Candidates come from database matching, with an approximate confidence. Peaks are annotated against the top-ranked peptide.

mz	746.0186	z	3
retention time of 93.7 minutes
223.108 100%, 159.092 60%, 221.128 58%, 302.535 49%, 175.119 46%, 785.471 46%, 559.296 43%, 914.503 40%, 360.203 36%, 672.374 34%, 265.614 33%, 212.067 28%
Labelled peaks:
ion	m/z
y1	175.12
y3	360.20
y5	559.30
y6	672.37
y7	785.47
y8	914.50
a2	221.13
W immonium	159.09
What it could be:
1. TFMPTAQDEDWELLQAGQR 90%
Error: +3.3 ppm | Explained intensity: 63% | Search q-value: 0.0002 | Neutral mass: 2235.034 Da | Order not shown by the fragments: T1-W11, Q15-A16, G17-Q18

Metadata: The sample analysed here came from Microbacterium sp. LEw-1055. Shotgun proteomics of the bacterium Microbacterium lemovicicum Viu22 exposed to 10 µM uranyl nitrate versus an untreated control, sampled at 30 min, 4 h and 24 h. Proteins were identified against a database derived from the strain's complete genome. The sample: strain: Viu22. Protease used: trypsin. Spectrometer: Q Exactive HF.